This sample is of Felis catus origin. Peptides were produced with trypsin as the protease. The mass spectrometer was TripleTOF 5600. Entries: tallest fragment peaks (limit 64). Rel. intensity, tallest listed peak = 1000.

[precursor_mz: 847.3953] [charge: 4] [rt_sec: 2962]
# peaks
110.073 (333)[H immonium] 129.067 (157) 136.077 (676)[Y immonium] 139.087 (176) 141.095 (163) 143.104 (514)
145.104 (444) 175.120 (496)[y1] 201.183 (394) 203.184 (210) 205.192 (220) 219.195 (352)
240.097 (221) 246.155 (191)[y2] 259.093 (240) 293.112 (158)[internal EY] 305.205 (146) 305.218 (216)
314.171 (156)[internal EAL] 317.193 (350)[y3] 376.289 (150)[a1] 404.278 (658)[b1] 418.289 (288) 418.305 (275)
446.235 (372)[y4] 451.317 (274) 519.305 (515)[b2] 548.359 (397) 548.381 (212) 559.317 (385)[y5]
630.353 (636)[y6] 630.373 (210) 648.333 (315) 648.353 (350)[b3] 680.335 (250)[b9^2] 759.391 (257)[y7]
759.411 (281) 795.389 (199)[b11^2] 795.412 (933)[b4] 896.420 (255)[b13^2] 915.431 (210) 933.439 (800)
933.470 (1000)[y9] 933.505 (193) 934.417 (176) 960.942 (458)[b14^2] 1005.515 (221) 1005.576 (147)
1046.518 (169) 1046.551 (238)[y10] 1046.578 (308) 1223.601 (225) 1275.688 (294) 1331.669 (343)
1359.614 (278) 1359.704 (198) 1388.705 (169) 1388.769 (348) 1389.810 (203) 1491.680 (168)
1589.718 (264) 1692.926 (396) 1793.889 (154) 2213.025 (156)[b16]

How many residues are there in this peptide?
It contains 27 residues.

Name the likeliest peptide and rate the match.
(+304.21)-VDEFPLC(+57.02)GHMVSDEYEQLSSEALEAAR
Confidence: firm, 99%

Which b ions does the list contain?
b1, b2, b3, b4, b9, b11, b13, b14 and b16.

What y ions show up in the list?
y1, y2, y3, y4, y5, y6, y7, y9 and y10.

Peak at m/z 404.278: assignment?
The identity of the m/z 404.278 peak is b1: the first residue (V), charge 1+.

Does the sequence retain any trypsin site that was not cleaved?
No missed cleavages.